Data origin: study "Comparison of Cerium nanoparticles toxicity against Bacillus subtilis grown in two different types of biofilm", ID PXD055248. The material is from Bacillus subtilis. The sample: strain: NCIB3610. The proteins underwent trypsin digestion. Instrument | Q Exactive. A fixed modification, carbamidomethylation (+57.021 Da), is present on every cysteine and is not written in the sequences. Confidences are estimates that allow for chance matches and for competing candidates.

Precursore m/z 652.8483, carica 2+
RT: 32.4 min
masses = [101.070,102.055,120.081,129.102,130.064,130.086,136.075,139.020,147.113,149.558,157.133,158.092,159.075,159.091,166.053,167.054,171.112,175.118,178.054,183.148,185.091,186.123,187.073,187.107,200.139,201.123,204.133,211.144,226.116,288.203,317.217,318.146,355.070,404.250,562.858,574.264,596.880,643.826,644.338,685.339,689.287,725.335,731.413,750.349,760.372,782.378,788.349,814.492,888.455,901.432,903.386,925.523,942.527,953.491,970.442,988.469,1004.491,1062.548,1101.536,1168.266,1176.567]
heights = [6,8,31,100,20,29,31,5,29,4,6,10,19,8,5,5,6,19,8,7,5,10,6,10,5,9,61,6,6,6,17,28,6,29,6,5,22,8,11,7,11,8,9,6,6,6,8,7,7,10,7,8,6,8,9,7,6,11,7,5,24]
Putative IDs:
  KDCGLDVISIGK	0.99
Mods: only the fixed ones
Precursor mass error: +1.1 ppm
Explained intensity: 51%
Backbone bonds with an ion: 8 of 11
Species: Bacillus subtilis
Observed mass: 1303.682 Da
Specificity: one end was not made by the enzyme
Order taken from the database: D2-L5
Annotation:
147.113 y1
204.133 y2
317.217 y3
404.250 y4
731.413 y7
1176.567 y11
574.264 b5
689.287 b6
788.349 b7
901.432 b8
988.469 b9
1101.536 b10
129.102 y1-H2O
130.086 y1-NH3
186.123 y2-H2O
187.107 y2-NH3
226.116 b2-H2O
970.442 b9-H2O
643.826 prec-H2O(2+)
644.338 prec-NH3(2+)